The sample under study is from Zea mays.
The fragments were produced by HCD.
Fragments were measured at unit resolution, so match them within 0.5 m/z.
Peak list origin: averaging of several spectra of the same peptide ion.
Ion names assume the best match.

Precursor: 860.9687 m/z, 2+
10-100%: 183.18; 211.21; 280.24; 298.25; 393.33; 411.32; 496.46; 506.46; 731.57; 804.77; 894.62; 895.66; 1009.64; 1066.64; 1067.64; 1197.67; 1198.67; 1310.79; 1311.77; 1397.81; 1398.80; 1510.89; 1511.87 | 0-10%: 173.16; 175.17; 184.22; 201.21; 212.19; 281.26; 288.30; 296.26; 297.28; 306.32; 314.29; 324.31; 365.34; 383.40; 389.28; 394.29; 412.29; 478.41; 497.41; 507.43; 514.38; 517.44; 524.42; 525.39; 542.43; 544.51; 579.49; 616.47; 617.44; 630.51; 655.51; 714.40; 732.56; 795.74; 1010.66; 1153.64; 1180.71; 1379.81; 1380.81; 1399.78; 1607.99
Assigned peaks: y1+ (175.17), y2+ (288.30), y3+ (389.28), y4+ (517.44), y5+ (630.51), y6+ (731.57), y7+ (894.62), y8+ (1009.64), y9+ (1066.64), y10+ (1197.67), y11+ (1310.79), y12+ (1397.81), y13+ (1510.89), y14+ (1607.99), y14++ (804.77), b2+ (211.21), b3+ (324.31), b4+ (411.32), b5+ (524.42), b6+ (655.51), y6-NH3+ (714.40), y10-NH3+ (1180.71), y12-H2O+ (1379.81), b3-H2O+ (306.32), b4-H2O+ (393.33), b5-H2O+ (506.46), a2+ (183.18), a3+ (296.26), a4+ (383.40), a5+ (496.46), b4+ isotope (412.29), b5+ isotope (525.39), y6+ isotope (732.56), y7+ isotope (895.66), y8+ isotope (1010.66), y9+ isotope (1067.64), y10+ isotope (1198.67), y11+ isotope (1311.77), y12+ isotope (1398.80), y13+ isotope (1511.87)
Sequence: LPISIMGDYTIQTIR
Confidence: high, 99%
Lower-ranked matches: none
Mods: none | Share of listed intensity explained: 88% | Bonds covered: 14 of 14 | Source protein: NAD(P)H-quinone oxidoreductase subunit I, chloroplastic (ndhI, P46722) | Protein's organism: Zea mays | Residues the ladder does not order: none